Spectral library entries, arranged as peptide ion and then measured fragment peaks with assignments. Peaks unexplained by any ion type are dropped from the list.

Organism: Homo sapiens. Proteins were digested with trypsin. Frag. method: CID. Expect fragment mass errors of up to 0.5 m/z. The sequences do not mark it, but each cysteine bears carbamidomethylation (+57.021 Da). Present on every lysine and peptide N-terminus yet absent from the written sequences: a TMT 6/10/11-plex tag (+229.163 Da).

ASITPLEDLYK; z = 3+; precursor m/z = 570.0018
350.4, int 3 <b5(2+)> / 376.3, int 66 <y1> / 377.3, int 8 <y1 13C> / 407.0, int 4 <b6(2+)>
471.5, int 17 <b7(2+)> / 473.4, int 4 <a3> / 501.3, int 9 <b3> / 519.9, int 5 <b8-18(2+)>
529.0, int 30 <b8(2+)> / 539.4, int 100 <y2> / 540.4, int 30 <y2 13C> / 553.8, int 11 <y7(2+)>
585.6, int 78 <b9(2+)> / 602.4, int 39 <b4> / 667.1, int 65 <b10(2+)> / 767.4, int 5 <y4>
812.5, int 6 <b6> / 941.5, int 3 <b7> / 1056.5, int 21 <b8> / 1057.7, int 9 <b8 13C>
Confidence: 99%